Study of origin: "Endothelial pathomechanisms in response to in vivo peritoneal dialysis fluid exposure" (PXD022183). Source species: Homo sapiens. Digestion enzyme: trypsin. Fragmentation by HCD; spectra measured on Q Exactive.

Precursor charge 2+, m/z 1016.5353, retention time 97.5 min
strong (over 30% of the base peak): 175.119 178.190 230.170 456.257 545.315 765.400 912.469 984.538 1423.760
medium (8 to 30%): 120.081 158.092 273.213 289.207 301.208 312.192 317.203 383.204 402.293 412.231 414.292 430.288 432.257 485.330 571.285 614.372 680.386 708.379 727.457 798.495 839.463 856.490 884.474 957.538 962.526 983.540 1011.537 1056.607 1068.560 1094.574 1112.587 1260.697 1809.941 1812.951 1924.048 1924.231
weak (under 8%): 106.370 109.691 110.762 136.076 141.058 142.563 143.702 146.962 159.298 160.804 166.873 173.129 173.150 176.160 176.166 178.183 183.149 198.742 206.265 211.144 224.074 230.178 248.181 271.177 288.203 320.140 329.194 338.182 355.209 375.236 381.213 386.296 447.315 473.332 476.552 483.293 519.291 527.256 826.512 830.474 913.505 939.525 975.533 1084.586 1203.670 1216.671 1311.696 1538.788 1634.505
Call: [TMT6plex]-SLDYGFVTPLTSM[Oxidation]SIR - 65%; [TMT6plex]-SLDYGFVTP[Oxidation]LTSMSIR - 35%
From protein: Inter-alpha-trypsin inhibitor heavy chain H1 (ITIH1, P19827) | Residues: 597-612 | Organism: Homo sapiens
Labelled peaks for the leading candidate: 120.081 [F immonium], 136.076 [Y immonium], 158.092 [y1-NH3], 175.119 [y1], 230.170 [cleaved tag], 271.177 [y2-NH3], 288.203 [y2], 289.207 [a1], 312.192 [internal-TPL], 317.203 [b1], 375.236 [y3], 402.293 [a2], 430.288 [b2], 545.315 [b3], 680.386 [a4], 708.379 [b4], 765.400 [b5], 856.490 [y8-CH4SO], 884.474 [a6], 912.469 [b6], 957.538 [y9-CH4SO], 983.540 [a7], 984.538 [parent-CH4SO^2+], 1011.537 [b7], 1056.607 [y10-CH4SO], 1084.586 [a8], 1094.574 [b8-H2O], 1112.587 [b8], 1203.670 [y11-CH4SO], 1260.697 [y12-CH4SO], 1423.760 [b11], 1538.788 [y14-CH4SO]